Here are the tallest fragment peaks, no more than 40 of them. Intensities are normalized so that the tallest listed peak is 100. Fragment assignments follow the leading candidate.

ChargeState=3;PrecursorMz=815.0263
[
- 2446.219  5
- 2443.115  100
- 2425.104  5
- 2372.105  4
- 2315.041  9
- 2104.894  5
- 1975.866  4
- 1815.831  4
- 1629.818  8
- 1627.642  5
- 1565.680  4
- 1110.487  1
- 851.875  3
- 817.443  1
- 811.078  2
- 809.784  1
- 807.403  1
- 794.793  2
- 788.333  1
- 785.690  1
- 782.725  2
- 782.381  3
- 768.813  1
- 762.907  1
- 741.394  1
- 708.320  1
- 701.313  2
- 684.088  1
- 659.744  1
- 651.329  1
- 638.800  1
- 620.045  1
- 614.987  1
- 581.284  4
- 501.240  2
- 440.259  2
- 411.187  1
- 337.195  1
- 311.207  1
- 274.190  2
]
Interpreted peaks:
  274.190 y2
  337.195 y5++
  581.284 y9++
  638.800 y10++
  851.875 y14++
  1565.680 y13
  1815.831 y15
  1975.866 y16
  2104.894 y17
  2315.041 y19
  2443.115 precursor
Best match: AGPIEC[Carbamidomethyl]LHSSDDTEEERNEVR 99%
Modifications: carbamidomethylation on C6 | Monoisotopic mass: 2442.0717 Da | Error: -6.0 ppm | Matched intensity: 70% | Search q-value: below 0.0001 | Source protein: Small ribosomal subunit protein uS3m (RPS3, Q95749) | Protein positions: 104-124 | Organism: Arabidopsis thaliana | Measured neutral mass: 2442.057 Da | Order not fixed by the main ion series: A1-G2, P3-I4, S9-D11, T13-E16, R17-E19, V20-R21

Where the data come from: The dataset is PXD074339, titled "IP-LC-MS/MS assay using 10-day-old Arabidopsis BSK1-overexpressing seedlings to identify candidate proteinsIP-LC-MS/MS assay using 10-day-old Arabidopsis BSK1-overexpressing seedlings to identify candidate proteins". Sample organism: Arabidopsis thaliana. Sample conditions: material: seedlings; time: 10 days; extract: anti-GFP immunoprecipitation. Proteolysis was carried out with trypsin. MS instrument: timsTOF Pro | fragmentation: CID.